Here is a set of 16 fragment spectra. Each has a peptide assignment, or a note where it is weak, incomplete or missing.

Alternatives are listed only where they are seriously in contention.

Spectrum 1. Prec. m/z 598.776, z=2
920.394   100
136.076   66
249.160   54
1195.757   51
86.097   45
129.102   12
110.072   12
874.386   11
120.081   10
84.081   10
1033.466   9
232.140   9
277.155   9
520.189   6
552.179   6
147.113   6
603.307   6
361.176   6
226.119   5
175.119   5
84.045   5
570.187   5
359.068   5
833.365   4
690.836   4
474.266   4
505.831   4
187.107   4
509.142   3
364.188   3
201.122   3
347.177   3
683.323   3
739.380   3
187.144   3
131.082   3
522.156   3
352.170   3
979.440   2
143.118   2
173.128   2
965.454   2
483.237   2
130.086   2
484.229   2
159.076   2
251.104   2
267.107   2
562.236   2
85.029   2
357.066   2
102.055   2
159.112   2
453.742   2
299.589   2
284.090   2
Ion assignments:
y1 +R: 175.119
y2 +G: 232.140
y3 +E: 361.176
y4 +L: 474.266
y5 +E: 603.307
y7 +S[Formyl]D: 833.365
y8 +S: 920.394
y9 +L: 1033.466
b2 +YL: 277.155
b3 +S: 364.188
a2: 249.160
LS-CO internal: 173.128
LS internal: 201.122
E-H2O immonium: 84.045
L/I immonium: 86.097
E immonium: 102.055
Y immonium: 136.076
Leading candidate: YLSS[Formyl]DELEGR
How sure: 90%
Calculated mass: 1195.5357 Da | Intensity explained: 61% | Backbone bonds with an ion: 8 of 9

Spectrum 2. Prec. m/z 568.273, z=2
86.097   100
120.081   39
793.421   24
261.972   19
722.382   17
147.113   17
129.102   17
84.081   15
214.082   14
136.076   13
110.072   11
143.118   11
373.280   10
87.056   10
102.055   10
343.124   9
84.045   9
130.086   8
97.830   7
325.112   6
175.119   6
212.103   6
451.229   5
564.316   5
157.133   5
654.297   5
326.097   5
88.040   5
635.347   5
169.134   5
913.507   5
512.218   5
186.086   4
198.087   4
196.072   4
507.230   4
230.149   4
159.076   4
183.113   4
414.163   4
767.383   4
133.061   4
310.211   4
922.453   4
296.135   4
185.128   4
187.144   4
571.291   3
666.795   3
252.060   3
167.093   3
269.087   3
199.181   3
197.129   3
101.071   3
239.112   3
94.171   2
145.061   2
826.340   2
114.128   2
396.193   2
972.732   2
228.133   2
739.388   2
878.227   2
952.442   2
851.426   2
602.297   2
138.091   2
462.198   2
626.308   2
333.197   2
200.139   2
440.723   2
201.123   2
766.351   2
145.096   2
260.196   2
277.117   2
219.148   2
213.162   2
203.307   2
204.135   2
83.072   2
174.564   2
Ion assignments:
y1 +R: 175.119
y3 +FE: 451.229
y4 +L: 564.316
y5 +A: 635.347
y6 +S: 722.382
y7 +A: 793.421
y8 +E: 922.453
b2 +[Formyl]-NA: 214.082
b3 +E: 343.124
b4 +A: 414.163
b2-H2O: 196.072
b3-H2O: 325.112
b3-NH3: 326.097
a2: 186.086
AL-CO internal: 157.133
AS internal: 159.076
AL internal: 185.128
FE internal: 277.117
E-H2O immonium: 84.045
L/I immonium: 86.097
N immonium: 87.056
E immonium: 102.055
F immonium: 120.081
Leading candidate: [Formyl]-NAEASALFER
How sure: 75%
Alternatives: other, 25%

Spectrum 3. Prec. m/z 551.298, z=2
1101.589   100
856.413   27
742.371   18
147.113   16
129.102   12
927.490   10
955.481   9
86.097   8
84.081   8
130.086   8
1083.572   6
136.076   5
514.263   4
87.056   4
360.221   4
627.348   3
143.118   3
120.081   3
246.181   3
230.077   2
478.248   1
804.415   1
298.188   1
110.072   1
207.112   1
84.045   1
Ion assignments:
y1 +K: 147.113
y2 +V: 246.181
y3 +N: 360.221
y7: 804.415
b2 +[Formyl]-LR: 298.188
b4 +SE: 514.263
b5 +I: 627.348
b6 +D: 742.371
b7 +N: 856.413
b8 +V: 955.481
b8++: 478.248
y1-H2O: 129.102
y1-NH3: 130.086
a8: 927.490
prec: 1101.589
DN internal: 230.077
E-H2O immonium: 84.045
K-NH3 immonium: 84.081
L/I immonium: 86.097
N immonium: 87.056
Leading candidate: [Formyl]-LRSEIDNVK
How sure: 80%
Alternatives: other, 20%

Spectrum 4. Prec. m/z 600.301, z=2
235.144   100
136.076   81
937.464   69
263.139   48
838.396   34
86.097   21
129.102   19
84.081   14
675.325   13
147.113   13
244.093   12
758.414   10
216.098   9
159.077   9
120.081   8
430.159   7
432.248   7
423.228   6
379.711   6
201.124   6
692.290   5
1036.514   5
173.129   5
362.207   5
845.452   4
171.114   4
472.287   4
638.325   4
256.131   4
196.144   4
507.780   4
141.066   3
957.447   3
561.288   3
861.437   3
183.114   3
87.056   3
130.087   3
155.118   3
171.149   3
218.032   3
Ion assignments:
y1 +K: 147.113
y3 +E[Carbamidomethyl]V: 432.248
y4 +E: 561.288
y5 +N: 675.325
y6 +Y: 838.396
y7 +V: 937.464
b2 +YV: 263.139
b3 +V: 362.207
y1-H2O: 129.102
y1-NH3: 130.087
a2: 235.144
NE-CO internal: 216.098
NE internal: 244.093
NEE[Carbamidomethyl] internal: 430.159
K-NH3 immonium: 84.081
N immonium: 87.056
Y immonium: 136.076
Leading candidate: YVVYNEE[Carbamidomethyl]VK
How sure: 70%
Alternatives: other, 30%

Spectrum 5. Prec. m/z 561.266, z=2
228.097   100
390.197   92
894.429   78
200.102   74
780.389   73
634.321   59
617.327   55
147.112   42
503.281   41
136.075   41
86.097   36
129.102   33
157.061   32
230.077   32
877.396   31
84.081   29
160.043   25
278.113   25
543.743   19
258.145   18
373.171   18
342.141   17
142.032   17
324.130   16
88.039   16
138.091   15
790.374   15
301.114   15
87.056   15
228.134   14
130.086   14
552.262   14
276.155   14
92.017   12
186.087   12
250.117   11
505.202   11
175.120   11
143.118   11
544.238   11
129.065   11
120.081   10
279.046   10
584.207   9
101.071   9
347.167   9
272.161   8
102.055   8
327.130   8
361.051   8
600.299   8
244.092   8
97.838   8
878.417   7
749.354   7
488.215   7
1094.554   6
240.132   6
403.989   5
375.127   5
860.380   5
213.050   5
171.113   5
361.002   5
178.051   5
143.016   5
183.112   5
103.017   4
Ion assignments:
y1 +K: 147.112
y2 +E: 276.155
y3 +N: 390.197
y4 +I: 503.281
y5 +N: 617.327
y6 +Y: 780.389
y7 +N: 894.429
b2 +[Formyl]-AG: 157.061
b3 +A: 228.097
b4 +N: 342.141
b5 +Y: 505.202
y1-H2O: 129.102
y1-NH3: 130.086
y2-H2O: 258.145
y3-NH3: 373.171
y5-NH3: 600.299
y7-NH3: 877.396
b4-H2O: 324.130
a2: 129.065
a3: 200.102
prec-H2O++: 552.262
AN internal: 186.087
NI internal: 228.134
NE internal: 244.092
NY-CO internal: 250.117
NY internal: 278.113
K-NH3 immonium: 84.081
L/I immonium: 86.097
N immonium: 87.056
E immonium: 102.055
Y immonium: 136.075
Leading candidate: [Formyl]-AGANYNINEK
How sure: 90%
Calculated mass: 1120.5149 Da | Intensity explained: 70% | Backbone bonds with an ion: 8 of 9 | Organism: Flavobacterium johnsoniae

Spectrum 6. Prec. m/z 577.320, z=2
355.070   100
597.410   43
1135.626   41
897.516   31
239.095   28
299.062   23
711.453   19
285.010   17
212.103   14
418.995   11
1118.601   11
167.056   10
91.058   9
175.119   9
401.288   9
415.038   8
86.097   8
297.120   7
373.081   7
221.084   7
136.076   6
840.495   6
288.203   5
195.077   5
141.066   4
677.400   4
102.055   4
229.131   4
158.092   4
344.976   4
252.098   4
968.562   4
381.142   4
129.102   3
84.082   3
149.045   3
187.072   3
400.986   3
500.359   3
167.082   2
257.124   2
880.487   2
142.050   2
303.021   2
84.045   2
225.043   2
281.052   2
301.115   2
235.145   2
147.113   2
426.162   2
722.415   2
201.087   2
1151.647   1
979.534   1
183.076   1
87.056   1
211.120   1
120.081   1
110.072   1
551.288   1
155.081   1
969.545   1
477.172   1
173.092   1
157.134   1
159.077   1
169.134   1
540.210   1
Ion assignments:
y1 +R: 175.119
y2 +I: 288.203
y3 +L: 401.288
y4 +V: 500.359
y5 +P: 597.410
y6 +N: 711.453
y7 +E: 840.495
y8 +G: 897.516
y9 +A: 968.562
b2 +[Carbamidomethyl]-QA: 257.124
y8-NH3: 880.487
b3-NH3: 297.120
b4-NH3: 426.162
b5-NH3: 540.210
a1: 158.092
a2: 229.131
GEN internal: 301.115
E-H2O immonium: 84.045
L/I immonium: 86.097
N immonium: 87.056
E immonium: 102.055
Leading candidate: [Carbamidomethyl]-QAGENPVLIR
How sure: 85%
Alternatives: other, 15%
Calculated mass: 1152.6251 Da | Intensity explained: 31% | Backbone bonds with an ion: 9 of 9

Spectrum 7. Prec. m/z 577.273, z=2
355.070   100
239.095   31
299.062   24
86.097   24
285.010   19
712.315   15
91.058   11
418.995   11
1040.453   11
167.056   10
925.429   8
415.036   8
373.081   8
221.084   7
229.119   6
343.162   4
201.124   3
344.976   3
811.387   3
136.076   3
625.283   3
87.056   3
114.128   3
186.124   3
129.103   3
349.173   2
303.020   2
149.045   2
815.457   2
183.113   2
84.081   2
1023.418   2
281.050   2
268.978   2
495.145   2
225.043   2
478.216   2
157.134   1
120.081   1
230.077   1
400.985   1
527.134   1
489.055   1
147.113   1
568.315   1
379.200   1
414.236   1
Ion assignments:
y1 +K: 147.113
y3 +SS[Formyl]: 349.173
y4 +E: 478.216
y5 +F: 625.283
y6 +S: 712.315
y7 +V: 811.387
y8 +N: 925.429
y9 +D: 1040.453
b2 +ID: 229.119
b3 +N: 343.162
y1-H2O: 129.103
a2: 201.124
K-NH3 immonium: 84.081
L/I immonium: 86.097
N immonium: 87.056
F immonium: 120.081
Leading candidate: IDNVSFESS[Formyl]K
How sure: 45%
Alternatives: IDNVSFES[Formyl]SK, 45%
The peaks do not settle the modification site.

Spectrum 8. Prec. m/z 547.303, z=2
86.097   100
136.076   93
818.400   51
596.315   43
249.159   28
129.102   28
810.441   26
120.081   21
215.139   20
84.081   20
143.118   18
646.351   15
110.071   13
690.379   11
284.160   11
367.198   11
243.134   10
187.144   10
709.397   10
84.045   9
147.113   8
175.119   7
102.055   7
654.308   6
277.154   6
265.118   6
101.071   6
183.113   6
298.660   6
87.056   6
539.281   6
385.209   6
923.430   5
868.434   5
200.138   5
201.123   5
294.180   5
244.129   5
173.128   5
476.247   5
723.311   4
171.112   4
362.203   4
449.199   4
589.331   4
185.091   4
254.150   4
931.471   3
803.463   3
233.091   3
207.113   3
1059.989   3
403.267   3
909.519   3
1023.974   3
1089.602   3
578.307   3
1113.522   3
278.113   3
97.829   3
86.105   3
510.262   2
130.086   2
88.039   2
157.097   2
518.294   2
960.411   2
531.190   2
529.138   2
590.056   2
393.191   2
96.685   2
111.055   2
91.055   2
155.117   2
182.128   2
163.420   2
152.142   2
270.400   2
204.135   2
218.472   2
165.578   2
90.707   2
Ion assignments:
y1 +K: 147.113
y2 +G: 204.135
y4 +GT: 362.203
y6 +PH: 596.315
y6++: 298.660
y7 +L: 709.397
y8 +T: 810.441
y9 +V: 909.519
b2 +[Formyl]-GV: 185.091
b3 +V: 284.160
b4 +T: 385.209
y1-H2O: 129.102
y1-NH3: 130.086
y6-H2O: 578.307
b4-H2O: 367.198
a2: 157.097
PHGT internal: 393.191
K-NH3 immonium: 84.081
L/I immonium: 86.097
H immonium: 110.071
Leading candidate: [Formyl]-GVVTLPHGTGK
How sure: 80%
Alternatives: other, 20%

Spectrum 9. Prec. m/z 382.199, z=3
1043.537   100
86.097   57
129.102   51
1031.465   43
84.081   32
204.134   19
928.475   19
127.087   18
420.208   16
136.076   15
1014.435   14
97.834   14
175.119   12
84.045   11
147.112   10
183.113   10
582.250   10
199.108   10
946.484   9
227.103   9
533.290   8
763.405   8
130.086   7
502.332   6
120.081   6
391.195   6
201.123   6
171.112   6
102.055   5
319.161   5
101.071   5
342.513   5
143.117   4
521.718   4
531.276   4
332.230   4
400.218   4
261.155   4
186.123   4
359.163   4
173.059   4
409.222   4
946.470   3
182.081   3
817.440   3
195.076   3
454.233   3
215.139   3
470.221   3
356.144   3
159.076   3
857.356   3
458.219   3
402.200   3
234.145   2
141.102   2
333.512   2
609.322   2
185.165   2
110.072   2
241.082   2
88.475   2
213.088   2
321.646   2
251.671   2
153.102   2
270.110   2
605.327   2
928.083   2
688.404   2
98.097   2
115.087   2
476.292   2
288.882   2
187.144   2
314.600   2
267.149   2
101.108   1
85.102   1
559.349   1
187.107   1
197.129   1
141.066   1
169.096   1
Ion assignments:
y1 +K: 147.112
y2 +G: 204.134
y3 +K: 332.230
y5 +GL: 502.332
y5++: 251.671
y6 +E[Carbamidomethyl]: 688.404
y7 +E: 817.440
y7++: 409.222
y8 +E: 946.484
y9 +P: 1043.537
b2 +TP: 199.108
y1-H2O: 129.102
y1-NH3: 130.086
y2-H2O: 186.123
y2-NH3: 187.107
y7-H2O++: 400.218
y8-H2O: 928.475
a2: 171.112
PEE internal: 356.144
E-H2O immonium: 84.045
K-NH3 immonium: 84.081
L/I immonium: 86.097
K immonium: 101.108
E immonium: 102.055
Leading candidate: TPEEE[Carbamidomethyl]GLKGK
How sure: 65%
Alternatives: TPEE[Carbamidomethyl]EGLKGK, 10%; other, 25%
The peaks do not settle the modification site.

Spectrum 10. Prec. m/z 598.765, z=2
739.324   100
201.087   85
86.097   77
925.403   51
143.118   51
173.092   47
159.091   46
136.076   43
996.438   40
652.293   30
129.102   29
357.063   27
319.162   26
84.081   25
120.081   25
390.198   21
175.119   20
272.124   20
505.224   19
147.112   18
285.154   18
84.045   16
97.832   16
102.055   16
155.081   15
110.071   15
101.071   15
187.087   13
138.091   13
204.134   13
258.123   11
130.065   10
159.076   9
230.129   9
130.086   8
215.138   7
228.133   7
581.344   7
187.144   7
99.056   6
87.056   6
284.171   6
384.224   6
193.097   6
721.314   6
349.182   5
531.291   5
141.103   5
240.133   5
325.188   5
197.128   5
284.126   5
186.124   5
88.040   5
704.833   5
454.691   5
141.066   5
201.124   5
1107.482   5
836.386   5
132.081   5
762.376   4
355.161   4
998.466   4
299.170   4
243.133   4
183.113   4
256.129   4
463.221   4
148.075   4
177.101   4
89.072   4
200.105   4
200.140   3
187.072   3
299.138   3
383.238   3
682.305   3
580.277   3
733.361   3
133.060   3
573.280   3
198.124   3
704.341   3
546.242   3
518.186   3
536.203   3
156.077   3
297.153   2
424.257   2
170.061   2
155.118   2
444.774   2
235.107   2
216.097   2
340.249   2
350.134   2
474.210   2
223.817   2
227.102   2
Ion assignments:
y1 +K: 147.112
y2 +D[Carbamidomethyl]: 319.162
y3 +A: 390.198
y4 +D: 505.224
y5 +F: 652.293
y6 +S: 739.324
y7 +W: 925.403
y8 +A: 996.438
b2 +AE: 201.087
b3 +A: 272.124
y1-H2O: 129.102
y1-NH3: 130.086
y6-H2O: 721.314
y7-NH3++: 454.691
y9-H2O: 1107.482
a2: 173.092
DA-CO internal: 159.076
DA internal: 187.072
AW-CO internal: 230.129
SF internal: 235.107
AW internal: 258.123
SFD internal: 350.134
E-H2O immonium: 84.045
K-NH3 immonium: 84.081
D immonium: 88.040
E immonium: 102.055
F immonium: 120.081
W immonium: 159.091
Leading candidate: AEAWSFDAD[Carbamidomethyl]K
How sure: 75%
Alternatives: other, 25%

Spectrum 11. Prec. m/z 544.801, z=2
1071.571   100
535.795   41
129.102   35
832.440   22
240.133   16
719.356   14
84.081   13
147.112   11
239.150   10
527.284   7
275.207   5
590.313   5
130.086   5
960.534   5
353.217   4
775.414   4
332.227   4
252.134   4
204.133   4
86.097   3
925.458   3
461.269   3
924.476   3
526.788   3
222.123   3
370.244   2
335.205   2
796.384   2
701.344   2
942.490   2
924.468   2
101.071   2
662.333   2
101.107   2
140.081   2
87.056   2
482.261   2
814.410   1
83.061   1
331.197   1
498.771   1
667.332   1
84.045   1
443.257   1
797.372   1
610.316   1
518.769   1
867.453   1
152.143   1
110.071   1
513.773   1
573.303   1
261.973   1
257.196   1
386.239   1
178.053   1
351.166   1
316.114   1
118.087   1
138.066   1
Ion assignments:
y1 +K: 147.112
y2 +K: 275.207
y3 +E[Carbamidomethyl]: 461.269
y4 +E: 590.313
y5 +E: 719.356
y6 +I: 832.440
y7 +K: 960.534
b3 +QKI: 370.244
b7: 942.490
y1-H2O: 129.102
y1-NH3: 130.086
y2-H2O: 257.196
y3-H2O: 443.257
y5-H2O: 701.344
b2-H2O: 239.150
b2-NH3: 240.133
b3-NH3: 353.217
b4-NH3: 482.261
b5-H2O: 610.316
b6-H2O: 796.384
b6-NH3: 797.372
b7-H2O: 924.476
b7-NH3: 925.458
a1: 101.071
prec-H2O++: 535.795
EE[Carbamidomethyl] internal: 316.114
E-H2O immonium: 84.045
K-NH3 immonium: 84.081
L/I immonium: 86.097
K immonium: 101.107
Leading candidate: QKIEEE[Carbamidomethyl]KK
How sure: 70%
Alternatives: other, 30%

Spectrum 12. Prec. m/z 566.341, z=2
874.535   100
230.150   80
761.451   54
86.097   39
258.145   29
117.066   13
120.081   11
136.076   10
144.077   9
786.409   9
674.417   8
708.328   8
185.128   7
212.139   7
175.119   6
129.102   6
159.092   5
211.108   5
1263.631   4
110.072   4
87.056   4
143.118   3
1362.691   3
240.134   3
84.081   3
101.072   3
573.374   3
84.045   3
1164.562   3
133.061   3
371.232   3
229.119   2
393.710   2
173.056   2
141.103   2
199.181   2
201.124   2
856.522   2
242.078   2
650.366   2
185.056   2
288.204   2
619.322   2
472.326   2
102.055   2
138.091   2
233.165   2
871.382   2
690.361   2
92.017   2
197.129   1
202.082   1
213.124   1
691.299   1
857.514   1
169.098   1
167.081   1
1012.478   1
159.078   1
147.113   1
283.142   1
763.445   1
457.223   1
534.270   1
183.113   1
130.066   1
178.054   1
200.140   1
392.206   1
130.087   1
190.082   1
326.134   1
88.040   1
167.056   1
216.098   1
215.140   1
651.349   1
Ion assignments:
y1 +R: 175.119
y2 +I: 288.204
y4 +AL: 472.326
y5 +T: 573.374
y6 +T: 674.417
y7 +S: 761.451
y8 +I: 874.535
b2 +[Carbamidomethyl]-SI: 258.145
b3 +I: 371.232
y8-H2O: 856.522
y8-NH3: 857.514
b2-H2O: 240.134
a1: 117.066
a2: 230.150
IS-H2O internal: 183.113
AL internal: 185.128
IS internal: 201.124
L/I immonium: 86.097
Leading candidate: [Carbamidomethyl]-SIISTTALIR
How sure: 65%
Alternatives: other, 35%

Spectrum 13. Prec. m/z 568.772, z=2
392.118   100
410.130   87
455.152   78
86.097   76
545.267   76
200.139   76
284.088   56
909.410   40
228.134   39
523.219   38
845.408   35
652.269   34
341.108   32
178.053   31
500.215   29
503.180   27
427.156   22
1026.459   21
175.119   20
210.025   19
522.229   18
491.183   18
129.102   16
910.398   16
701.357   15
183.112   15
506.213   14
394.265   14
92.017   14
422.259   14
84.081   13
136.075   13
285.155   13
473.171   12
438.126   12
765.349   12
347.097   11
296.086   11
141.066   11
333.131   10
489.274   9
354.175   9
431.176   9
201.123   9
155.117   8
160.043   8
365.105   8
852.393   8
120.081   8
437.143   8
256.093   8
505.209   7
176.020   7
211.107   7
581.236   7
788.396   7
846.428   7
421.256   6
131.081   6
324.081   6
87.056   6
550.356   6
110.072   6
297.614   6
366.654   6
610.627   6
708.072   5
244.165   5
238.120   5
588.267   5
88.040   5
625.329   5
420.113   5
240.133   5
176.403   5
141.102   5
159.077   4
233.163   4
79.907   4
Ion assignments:
y1 +R: 175.119
y4 +D[Carbamidomethyl]M[Oxidation]S: 581.236
y5 +A: 652.269
y6 +I: 765.349
y7 +S: 852.393
y8 +G: 909.410
b2 +NL: 228.134
b3 +G: 285.155
y6-CH4SO: 701.357
y8-CH4SO: 845.408
b2-NH3: 211.107
b4-H2O: 354.175
a1: 87.056
a2: 200.139
L/I immonium: 86.097
Leading candidate: NLGSIAD[Carbamidomethyl]M[Oxidation]SR
How sure: 75%
Alternatives: other, 25%

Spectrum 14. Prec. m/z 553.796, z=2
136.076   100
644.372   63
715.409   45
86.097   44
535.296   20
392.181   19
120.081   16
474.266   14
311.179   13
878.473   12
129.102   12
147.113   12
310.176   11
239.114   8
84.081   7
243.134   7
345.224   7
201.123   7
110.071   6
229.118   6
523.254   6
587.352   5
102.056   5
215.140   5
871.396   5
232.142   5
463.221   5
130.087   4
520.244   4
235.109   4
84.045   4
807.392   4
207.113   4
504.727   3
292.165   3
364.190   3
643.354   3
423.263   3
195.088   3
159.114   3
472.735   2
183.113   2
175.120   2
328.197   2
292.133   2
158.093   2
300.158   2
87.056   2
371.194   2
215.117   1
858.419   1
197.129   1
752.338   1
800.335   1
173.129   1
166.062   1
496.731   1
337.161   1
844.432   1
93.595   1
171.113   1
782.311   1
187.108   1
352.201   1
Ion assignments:
y1 +R: 175.120
y2 +G: 232.142
y3 +I: 345.224
y4 +E: 474.266
y5 +I: 587.352
y6 +G: 644.372
y7 +A: 715.409
y8 +Y: 878.473
b2 +[Formyl]-SI: 229.118
b3 +Y: 392.181
b4 +A: 463.221
b5 +G: 520.244
y1-NH3: 158.093
y2-NH3: 215.117
y3-NH3: 328.197
a2: 201.123
a3: 364.190
GI internal: 171.113
YA-CO internal: 207.113
IE-CO internal: 215.140
YA internal: 235.109
IE internal: 243.134
AGIE internal: 371.194
E-H2O immonium: 84.045
L/I immonium: 86.097
E immonium: 102.056
Y immonium: 136.076
Leading candidate: [Formyl]-SIYAGIEIGR
How sure: 85%
Alternatives: other, 15%
Calculated mass: 1105.5768 Da | Intensity explained: 69% | Backbone bonds with an ion: 8 of 9

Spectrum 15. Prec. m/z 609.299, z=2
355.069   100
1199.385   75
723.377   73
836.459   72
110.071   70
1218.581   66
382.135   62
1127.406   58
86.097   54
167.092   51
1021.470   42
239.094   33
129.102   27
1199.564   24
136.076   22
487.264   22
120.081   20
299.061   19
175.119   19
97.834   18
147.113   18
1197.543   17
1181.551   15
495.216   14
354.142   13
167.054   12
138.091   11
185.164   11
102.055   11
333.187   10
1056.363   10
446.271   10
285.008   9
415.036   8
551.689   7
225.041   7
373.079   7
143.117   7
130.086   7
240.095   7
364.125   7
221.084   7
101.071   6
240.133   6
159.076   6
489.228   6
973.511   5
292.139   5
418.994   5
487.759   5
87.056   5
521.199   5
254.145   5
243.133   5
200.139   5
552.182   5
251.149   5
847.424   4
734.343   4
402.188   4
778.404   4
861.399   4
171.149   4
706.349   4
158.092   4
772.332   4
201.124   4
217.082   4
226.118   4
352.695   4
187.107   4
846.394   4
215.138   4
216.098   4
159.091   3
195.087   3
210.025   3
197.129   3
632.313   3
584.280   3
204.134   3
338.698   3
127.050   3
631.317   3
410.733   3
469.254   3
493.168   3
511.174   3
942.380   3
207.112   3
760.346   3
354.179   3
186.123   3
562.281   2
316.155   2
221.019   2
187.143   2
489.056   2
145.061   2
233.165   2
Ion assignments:
y1 +R: 175.119
y3 +GT: 333.187
y4 +L: 446.271
y6 +NY: 723.377
y7 +L: 836.459
y8 +H: 973.511
y8++: 487.264
b3 +S[Formyl]EH: 382.135
b4 +L: 495.216
y1-NH3: 158.092
y6-NH3: 706.349
b3-H2O: 364.125
a2: 217.082
a3: 354.142
L/I immonium: 86.097
N immonium: 87.056
E immonium: 102.055
H immonium: 110.071
Y immonium: 136.076
Leading candidate: S[Formyl]EHLNYLGTR
How sure: 50%
Alternatives: [Formyl]-SEHLNYLGTR, 35%; other, 15%
The peaks do not settle the modification site.
Organism: Flavobacterium johnsoniae

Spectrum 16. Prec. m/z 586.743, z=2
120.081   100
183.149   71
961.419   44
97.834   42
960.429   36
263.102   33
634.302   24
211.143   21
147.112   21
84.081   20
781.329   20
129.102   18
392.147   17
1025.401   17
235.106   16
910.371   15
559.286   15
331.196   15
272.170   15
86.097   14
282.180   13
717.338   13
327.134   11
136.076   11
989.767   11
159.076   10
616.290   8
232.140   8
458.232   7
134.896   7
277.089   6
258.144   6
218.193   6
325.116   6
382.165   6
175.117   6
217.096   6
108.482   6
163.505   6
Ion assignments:
y1 +K: 147.112
y5: 634.302
y6 +M[Oxidation]: 781.329
y7 +E: 910.371
y8 +D: 1025.401
b2 +FD: 263.102
b3 +E: 392.147
y1-H2O: 129.102
y2-H2O: 258.144
y5-H2O: 616.290
y6-CH4SO: 717.338
y6-H2O++: 382.165
a2: 235.106
K-NH3 immonium: 84.081
F immonium: 120.081
Leading candidate: FDEM[Oxidation]TAE[Carbamidomethyl]EK
How sure: 65%
Alternatives: FDEM[Oxidation]TAEE[Carbamidomethyl]K, 5%; other, 30%
The peaks do not settle the modification site.

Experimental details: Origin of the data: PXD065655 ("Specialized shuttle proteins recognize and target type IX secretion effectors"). organism=Flavobacterium johnsoniae. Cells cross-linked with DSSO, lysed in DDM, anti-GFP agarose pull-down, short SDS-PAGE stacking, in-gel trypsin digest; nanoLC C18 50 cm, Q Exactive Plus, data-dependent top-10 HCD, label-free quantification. The digest was prepared with trypsin. The measurements were made on Q Exactive Plus. Charge deconvolution was applied to those fragments whose charge was readable.